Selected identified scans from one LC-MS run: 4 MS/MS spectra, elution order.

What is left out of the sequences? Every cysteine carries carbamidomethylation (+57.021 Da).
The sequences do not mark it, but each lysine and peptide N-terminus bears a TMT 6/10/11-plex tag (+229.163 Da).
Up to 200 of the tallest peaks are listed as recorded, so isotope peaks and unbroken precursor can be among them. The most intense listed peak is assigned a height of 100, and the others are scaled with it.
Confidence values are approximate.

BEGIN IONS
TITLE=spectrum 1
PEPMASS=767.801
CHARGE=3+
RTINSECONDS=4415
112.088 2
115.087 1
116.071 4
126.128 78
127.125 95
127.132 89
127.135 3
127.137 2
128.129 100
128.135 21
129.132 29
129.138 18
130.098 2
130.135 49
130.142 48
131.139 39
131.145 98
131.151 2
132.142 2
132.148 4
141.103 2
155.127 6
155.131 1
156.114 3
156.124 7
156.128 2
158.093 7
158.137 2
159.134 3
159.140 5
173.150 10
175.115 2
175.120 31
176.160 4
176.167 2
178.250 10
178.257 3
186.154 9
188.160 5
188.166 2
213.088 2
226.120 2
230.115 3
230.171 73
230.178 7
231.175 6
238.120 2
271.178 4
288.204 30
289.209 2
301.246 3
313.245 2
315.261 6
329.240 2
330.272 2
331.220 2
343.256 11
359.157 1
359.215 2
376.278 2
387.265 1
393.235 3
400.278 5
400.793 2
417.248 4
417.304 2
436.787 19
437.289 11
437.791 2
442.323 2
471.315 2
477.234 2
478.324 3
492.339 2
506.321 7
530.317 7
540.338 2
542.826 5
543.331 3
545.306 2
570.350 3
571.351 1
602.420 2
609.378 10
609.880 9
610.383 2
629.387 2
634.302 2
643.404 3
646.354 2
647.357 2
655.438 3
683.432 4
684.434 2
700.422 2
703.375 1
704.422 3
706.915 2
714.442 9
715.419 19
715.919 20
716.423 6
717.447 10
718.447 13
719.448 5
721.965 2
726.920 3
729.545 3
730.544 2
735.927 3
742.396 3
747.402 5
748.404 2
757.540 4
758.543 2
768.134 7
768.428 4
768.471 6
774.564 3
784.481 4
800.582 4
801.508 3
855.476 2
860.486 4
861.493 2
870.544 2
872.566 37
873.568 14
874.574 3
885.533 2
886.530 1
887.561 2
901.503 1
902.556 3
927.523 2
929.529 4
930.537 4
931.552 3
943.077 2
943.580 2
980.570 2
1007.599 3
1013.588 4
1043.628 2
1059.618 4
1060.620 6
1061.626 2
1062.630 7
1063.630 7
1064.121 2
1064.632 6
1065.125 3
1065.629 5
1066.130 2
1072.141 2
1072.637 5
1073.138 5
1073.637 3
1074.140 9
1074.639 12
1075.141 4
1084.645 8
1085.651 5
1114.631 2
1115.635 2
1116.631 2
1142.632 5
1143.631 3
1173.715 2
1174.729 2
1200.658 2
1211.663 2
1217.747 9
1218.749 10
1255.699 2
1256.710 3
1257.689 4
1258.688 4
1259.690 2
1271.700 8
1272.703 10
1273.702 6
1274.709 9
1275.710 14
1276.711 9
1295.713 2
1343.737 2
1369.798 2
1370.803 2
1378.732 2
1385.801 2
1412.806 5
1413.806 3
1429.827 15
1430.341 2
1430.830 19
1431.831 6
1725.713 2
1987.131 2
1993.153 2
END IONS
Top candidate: LGKDPDKLTTQELR - firm, 99%
Mods: only the fixed ones
Residues whose order the peaks leave open: P5-D6
Identified fragments: 112.088 imm(R-NH3), 126.128 reporter, 127.125 reporter, 127.132 reporter, 127.135 reporter, 127.137 reporter, 128.129 reporter, 128.135 reporter, 129.132 reporter, 129.138 reporter, 130.135 reporter, 130.142 reporter, 131.139 reporter, 131.145 reporter, 131.151 reporter, 132.142 reporter 13C, 132.148 reporter 13C, 158.093 y1-NH3, 175.120 y1, 230.171 intact tag, 231.175 intact tag 13C, 271.178 y2-NH3, 288.204 y2, 289.209 y2 13C, 315.261 a1, 343.256 b1, 359.157 internal-TQE, 400.278 b2, 417.248 y3, 436.787 b4++, 437.289 b4++ 13C, 437.791 b4++ 13C2, 530.317 internal-GKD, 542.826 b6++, 543.331 b6++ 13C, 545.306 y4, 570.350 internal-KDP, 571.351 internal-KDP 13C, 609.378 y8++, 609.880 y8++ 13C, 610.383 y8++ 13C2, 646.354 y5, 683.432 internal-PDKL, 684.434 internal-PDKL 13C, 715.419 y10++, 715.919 y10++ 13C, 716.423 y10++ 13C2, 729.545 a3, 730.544 a3 13C, 747.402 y6, 748.404 y6 13C, 757.540 b3, 758.543 b3 13C, 784.481 internal-PDKLT, 860.486 y7, 861.493 y7 13C, 872.566 b4, 873.568 b4 13C, 874.574 b4 13C2, 885.533 internal-PDKLTT, 886.530 internal-PDKLTT 13C, 943.077 b11++, 943.580 b11++ 13C, 1007.599 b12++, 1084.645 b6, 1085.651 b6 13C, 1217.747 y8, 1218.749 y8 13C, 1412.806 y10-NH3, 1413.806 y10-NH3 13C, 1429.827 y10, 1430.830 y10 13C, 1431.831 y10 13C2

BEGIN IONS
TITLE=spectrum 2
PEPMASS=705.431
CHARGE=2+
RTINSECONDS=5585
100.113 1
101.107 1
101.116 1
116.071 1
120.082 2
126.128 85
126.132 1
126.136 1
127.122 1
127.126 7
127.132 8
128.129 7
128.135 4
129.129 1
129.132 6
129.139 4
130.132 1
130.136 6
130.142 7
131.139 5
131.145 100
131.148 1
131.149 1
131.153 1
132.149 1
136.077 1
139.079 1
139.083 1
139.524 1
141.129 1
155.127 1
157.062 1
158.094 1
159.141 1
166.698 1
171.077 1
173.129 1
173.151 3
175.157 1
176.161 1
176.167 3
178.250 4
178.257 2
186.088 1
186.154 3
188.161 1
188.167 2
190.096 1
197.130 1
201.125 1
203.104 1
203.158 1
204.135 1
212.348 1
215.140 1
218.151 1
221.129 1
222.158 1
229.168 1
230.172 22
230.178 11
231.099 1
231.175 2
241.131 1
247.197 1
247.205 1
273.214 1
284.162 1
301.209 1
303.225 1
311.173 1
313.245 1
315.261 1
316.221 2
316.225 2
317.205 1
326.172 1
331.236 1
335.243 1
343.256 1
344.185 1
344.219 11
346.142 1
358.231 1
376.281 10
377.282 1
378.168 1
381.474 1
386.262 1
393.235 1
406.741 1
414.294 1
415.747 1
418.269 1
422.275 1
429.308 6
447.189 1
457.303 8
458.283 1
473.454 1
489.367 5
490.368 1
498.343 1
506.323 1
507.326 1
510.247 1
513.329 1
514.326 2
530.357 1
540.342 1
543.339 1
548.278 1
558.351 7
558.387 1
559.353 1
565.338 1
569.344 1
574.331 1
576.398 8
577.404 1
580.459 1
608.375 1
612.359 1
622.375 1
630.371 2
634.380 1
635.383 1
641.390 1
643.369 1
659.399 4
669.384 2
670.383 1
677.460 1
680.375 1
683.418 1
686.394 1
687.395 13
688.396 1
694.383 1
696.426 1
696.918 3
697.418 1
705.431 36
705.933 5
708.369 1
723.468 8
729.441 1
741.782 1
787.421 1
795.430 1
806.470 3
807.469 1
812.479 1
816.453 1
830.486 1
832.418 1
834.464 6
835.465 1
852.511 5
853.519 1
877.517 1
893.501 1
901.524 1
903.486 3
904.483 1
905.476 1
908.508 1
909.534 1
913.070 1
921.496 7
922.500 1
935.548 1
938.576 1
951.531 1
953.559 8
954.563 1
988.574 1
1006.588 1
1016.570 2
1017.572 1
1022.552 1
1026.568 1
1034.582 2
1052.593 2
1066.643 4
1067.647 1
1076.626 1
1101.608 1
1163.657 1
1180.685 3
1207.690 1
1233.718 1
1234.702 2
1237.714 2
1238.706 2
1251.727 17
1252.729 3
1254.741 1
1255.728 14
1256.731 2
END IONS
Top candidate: NLTEFSLK - firm, 99%
Mods: only the fixed ones
Residues whose order the peaks leave open: none
Identified fragments: 120.082 imm(F), 126.128 reporter, 126.132 reporter, 126.136 reporter, 127.122 reporter, 127.126 reporter, 127.132 reporter, 128.129 reporter, 128.135 reporter, 129.129 reporter, 129.132 reporter, 129.139 reporter, 130.132 reporter, 130.136 reporter, 130.142 reporter, 131.139 reporter, 131.145 reporter, 131.148 reporter, 131.149 reporter, 173.129 internal-SL-CO, 197.130 internal-LT-H2O, 201.125 internal-SL, 203.104 internal-TE-CO, 215.140 internal-LT, 230.172 intact tag, 231.099 internal-TE, 231.175 intact tag 13C, 316.221 a1, 326.172 internal-LTE-H2O, 344.185 internal-LTE, 344.219 b1, 376.281 y1, 377.282 y1 13C, 378.168 internal-TEF, 429.308 a2, 457.303 b2, 489.367 y2, 490.368 y2 13C, 530.357 a3, 540.342 b3-H2O, 558.351 b3, 558.387 y3-H2O, 559.353 b3 13C, 576.398 y3, 577.404 y3 13C, 659.399 a4, 669.384 b4-H2O, 670.383 b4-H2O 13C, 687.395 b4, 688.396 b4 13C, 696.426 p-H2O++, 696.918 p-NH3++, 697.418 p-NH3++ 13C, 705.431 p++, 705.933 p++ 13C, 723.468 y4, 806.470 a5, 807.469 a5 13C, 816.453 b5-H2O, 834.464 b5, 835.465 b5 13C, 852.511 y5, 853.519 y5 13C, 893.501 a6, 903.486 b6-H2O, 904.483 b6-H2O 13C, 921.496 b6, 922.500 b6 13C, 935.548 y6-H2O, 953.559 y6, 954.563 y6 13C, 1006.588 a7, 1016.570 b7-H2O, 1017.572 b7-H2O 13C, 1034.582 b7, 1066.643 y7, 1067.647 y7 13C

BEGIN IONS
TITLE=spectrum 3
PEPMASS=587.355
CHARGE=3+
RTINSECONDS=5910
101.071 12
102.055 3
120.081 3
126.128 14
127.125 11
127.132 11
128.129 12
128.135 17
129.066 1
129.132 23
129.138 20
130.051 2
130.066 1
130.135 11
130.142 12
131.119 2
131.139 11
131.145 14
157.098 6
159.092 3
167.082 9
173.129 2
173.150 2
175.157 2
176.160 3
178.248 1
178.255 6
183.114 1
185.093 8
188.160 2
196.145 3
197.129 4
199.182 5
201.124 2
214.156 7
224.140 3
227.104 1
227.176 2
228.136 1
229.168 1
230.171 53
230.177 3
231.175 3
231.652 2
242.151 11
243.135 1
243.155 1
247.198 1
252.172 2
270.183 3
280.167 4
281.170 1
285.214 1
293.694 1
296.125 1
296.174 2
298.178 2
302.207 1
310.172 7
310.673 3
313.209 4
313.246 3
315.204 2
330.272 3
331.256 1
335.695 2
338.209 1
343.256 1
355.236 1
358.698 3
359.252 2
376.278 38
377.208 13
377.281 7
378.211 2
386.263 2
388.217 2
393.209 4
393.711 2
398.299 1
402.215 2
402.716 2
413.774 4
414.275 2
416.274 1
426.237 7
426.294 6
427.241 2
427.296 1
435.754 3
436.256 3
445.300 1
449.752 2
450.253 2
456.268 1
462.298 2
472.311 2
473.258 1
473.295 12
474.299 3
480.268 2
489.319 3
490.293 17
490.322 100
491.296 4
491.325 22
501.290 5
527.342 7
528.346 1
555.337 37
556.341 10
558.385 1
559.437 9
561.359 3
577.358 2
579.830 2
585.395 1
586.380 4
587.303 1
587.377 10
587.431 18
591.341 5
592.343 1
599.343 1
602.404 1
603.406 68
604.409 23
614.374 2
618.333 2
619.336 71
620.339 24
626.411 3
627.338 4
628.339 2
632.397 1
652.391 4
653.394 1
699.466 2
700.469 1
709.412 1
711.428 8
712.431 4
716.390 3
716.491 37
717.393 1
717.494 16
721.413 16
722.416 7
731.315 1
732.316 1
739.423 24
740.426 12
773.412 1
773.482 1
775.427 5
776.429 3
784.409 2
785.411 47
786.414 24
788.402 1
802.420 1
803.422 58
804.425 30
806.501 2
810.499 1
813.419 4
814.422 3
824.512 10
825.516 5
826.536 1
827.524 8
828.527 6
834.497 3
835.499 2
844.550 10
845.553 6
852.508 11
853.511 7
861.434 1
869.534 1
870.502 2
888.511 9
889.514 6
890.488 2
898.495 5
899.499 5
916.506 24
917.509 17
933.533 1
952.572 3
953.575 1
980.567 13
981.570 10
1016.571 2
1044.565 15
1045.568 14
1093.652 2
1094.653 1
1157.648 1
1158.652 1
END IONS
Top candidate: M[Oxidation]LEPSIQLLNK - firm, 99%
Mods: oxidation on M1
Residues whose order the peaks leave open: none
Identified fragments: 101.071 imm(Q), 102.055 imm(E), 126.128 reporter, 127.125 reporter, 127.132 reporter, 128.129 reporter, 128.135 reporter, 129.132 reporter, 129.138 reporter, 130.135 reporter, 130.142 reporter, 131.139 reporter, 131.145 reporter, 157.098 internal-PS-CO, 167.082 internal-PS-H2O, 173.129 internal-SI-CO, 183.114 internal-SI-H2O, 185.093 internal-PS, 199.182 internal-LL-CO, 201.124 internal-SI, 214.156 internal-IQ-CO, 227.104 internal-EP, 227.176 internal-LL, 228.136 internal-LN, 230.171 intact tag, 231.175 intact tag 13C, 242.151 internal-IQ, 243.135 internal-LE, 243.155 internal-IQ 13C, 280.167 internal-PSI-H2O, 281.170 internal-PSI-H2O 13C, 293.694 y3-NH3++, 298.178 internal-PSI, 302.207 y3++, 355.236 internal-IQL, 359.252 y1-NH3, 376.278 y1, 377.208 b1, 377.281 y1 13C, 378.211 b1 13C, 426.237 internal-PSIQ, 426.294 b2-CH4SO, 427.241 internal-PSIQ 13C, 427.296 b2-CH4SO 13C, 462.298 a2, 472.311 y2-H2O, 473.295 y2-NH3, 474.299 y2-NH3 13C, 490.293 b2, 490.322 y2, 491.296 b2 13C, 491.325 y2 13C, 555.337 b3-CH4SO, 556.341 b3-CH4SO 13C, 585.395 y3-H2O, 591.341 a3, 592.343 a3 13C, 603.406 y3, 604.409 y3 13C, 619.336 b3, 620.339 b3 13C, 652.391 b4-CH4SO, 653.394 b4-CH4SO 13C, 699.466 y4-NH3, 700.469 y4-NH3 13C, 716.390 b4, 716.491 y4, 717.393 b4 13C, 717.494 y4 13C, 739.423 b5-CH4SO, 740.426 b5-CH4SO 13C, 775.427 a5, 776.429 a5 13C, 785.411 b5-H2O, 786.414 b5-H2O 13C, 803.422 b5, 804.425 b5 13C, 827.524 y5-NH3, 828.527 y5-NH3 13C, 844.550 y5, 845.553 y5 13C, 852.508 b6-CH4SO, 853.511 b6-CH4SO 13C, 888.511 a6, 889.514 a6 13C, 898.495 b6-H2O, 899.499 b6-H2O 13C, 916.506 b6, 917.509 b6 13C, 980.567 b7-CH4SO, 981.570 b7-CH4SO 13C, 1016.571 a7, 1044.565 b7, 1045.568 b7 13C, 1093.652 b8-CH4SO, 1094.653 b8-CH4SO 13C, 1157.648 b8, 1158.652 b8 13C

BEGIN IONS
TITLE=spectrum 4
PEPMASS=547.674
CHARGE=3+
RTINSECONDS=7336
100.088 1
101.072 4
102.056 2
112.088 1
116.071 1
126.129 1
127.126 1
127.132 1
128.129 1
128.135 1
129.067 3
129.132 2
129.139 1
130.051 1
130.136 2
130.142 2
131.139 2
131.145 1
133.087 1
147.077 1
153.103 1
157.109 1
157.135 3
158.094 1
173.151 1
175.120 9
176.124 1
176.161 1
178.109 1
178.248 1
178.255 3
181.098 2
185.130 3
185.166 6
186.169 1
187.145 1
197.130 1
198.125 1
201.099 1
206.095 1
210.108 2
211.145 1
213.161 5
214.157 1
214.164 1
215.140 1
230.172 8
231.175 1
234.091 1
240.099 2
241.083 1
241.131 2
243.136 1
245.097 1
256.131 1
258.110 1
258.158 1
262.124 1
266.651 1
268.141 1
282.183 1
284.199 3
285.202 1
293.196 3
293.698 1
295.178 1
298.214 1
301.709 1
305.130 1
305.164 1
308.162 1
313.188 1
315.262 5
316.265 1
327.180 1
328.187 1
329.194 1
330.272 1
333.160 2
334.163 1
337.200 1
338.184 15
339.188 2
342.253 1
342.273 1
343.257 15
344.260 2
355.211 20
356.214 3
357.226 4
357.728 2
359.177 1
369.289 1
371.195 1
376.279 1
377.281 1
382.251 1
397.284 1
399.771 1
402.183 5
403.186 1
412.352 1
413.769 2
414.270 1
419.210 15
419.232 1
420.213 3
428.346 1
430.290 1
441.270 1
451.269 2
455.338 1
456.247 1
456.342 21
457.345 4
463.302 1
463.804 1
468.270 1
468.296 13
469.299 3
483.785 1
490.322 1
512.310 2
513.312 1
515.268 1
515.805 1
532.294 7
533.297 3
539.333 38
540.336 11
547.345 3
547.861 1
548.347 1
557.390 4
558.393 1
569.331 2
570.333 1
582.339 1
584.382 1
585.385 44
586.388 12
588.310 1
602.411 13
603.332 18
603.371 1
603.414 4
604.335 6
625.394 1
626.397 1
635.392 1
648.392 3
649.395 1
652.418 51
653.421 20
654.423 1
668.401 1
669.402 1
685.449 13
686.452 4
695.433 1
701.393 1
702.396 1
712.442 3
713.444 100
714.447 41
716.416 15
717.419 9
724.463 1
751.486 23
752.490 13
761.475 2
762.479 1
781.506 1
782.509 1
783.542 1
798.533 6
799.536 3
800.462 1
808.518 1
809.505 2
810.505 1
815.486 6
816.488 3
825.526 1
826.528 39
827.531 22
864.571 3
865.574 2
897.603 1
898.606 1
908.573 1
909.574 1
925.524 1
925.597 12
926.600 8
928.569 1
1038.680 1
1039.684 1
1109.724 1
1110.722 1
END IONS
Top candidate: ILEQIVLALPM[Oxidation]R - firm, 99%
Mods: oxidation on M11
Residues whose order the peaks leave open: P10-M11
Identified fragments: 101.072 imm(Q), 102.056 imm(E), 112.088 imm(R-NH3), 126.129 reporter, 127.126 reporter, 127.132 reporter, 128.129 reporter, 128.135 reporter, 129.132 reporter, 129.139 reporter, 130.136 reporter, 130.142 reporter, 131.139 reporter, 131.145 reporter, 157.109 y1-H2O, 157.135 internal-LA-CO, 158.094 y1-NH3, 175.120 y1, 176.124 y1 13C, 178.109 y3-CH4SO++, 185.130 internal-LA, 185.166 internal-IV-CO, 186.169 internal-IV-CO 13C, 210.108 y3++, 211.145 internal-LP, 213.161 internal-IV, 214.164 internal-IV 13C, 215.140 internal-LE-CO, 230.172 intact tag, 231.175 intact tag 13C, 240.099 internal-EQ-H2O, 243.136 internal-LE, 245.097 internal-PM[Oxidation], 258.110 internal-EQ, 258.158 y2-CH4SO, 266.651 y4++, 282.183 internal-ALP, 284.199 internal-VLA, 285.202 internal-VLA 13C, 298.214 internal-LAL, 305.130 y2-NH3, 315.262 a1, 316.265 a1 13C, 343.257 b1, 344.260 b1 13C, 355.211 y3-CH4SO, 356.214 y3-CH4SO 13C, 371.195 internal-LEQ, 397.284 internal-IVLA, 402.183 y3-NH3, 403.186 y3-NH3 13C, 419.210 y3, 420.213 y3 13C, 428.346 a2, 456.342 b2, 457.345 b2 13C, 468.296 y4-CH4SO, 469.299 y4-CH4SO 13C, 515.268 y4-NH3, 532.294 y4, 533.297 y4 13C, 539.333 y5-CH4SO, 540.336 y5-CH4SO 13C, 557.390 a3, 558.393 a3 13C, 585.385 b3, 586.388 b3 13C, 603.332 y5, 604.335 y5 13C, 652.418 y6-CH4SO, 653.421 y6-CH4SO 13C, 654.423 y6-CH4SO 13C2, 685.449 a4, 686.452 a4 13C, 695.433 b4-H2O, 713.444 b4, 714.447 b4 13C, 716.416 y6, 717.419 y6 13C, 751.486 y7-CH4SO, 752.490 y7-CH4SO 13C, 798.533 a5, 799.536 a5 13C, 808.518 b5-H2O, 809.505 b5-NH3, 810.505 b5-NH3 13C, 815.486 y7, 816.488 y7 13C, 826.528 b5, 827.531 b5 13C, 864.571 y8-CH4SO, 865.574 y8-CH4SO 13C, 897.603 a6, 898.606 a6 13C, 908.573 b6-NH3, 909.574 b6-NH3 13C, 925.597 b6, 926.600 b6 13C, 928.569 y8, 1038.680 b7, 1039.684 b7 13C, 1109.724 b8, 1110.722 b8 13C

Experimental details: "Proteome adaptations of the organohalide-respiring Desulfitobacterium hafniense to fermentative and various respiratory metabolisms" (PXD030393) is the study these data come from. Source species: Desulfitobacterium hafniense DCB-2. The sample: strain: DCB-2; material: cells; extract: OFF-Gel peptide fraction; fraction: 07. Peptides were generated by digestion with trypsin. Run on Orbitrap Fusion Lumos, fragmented with HCD.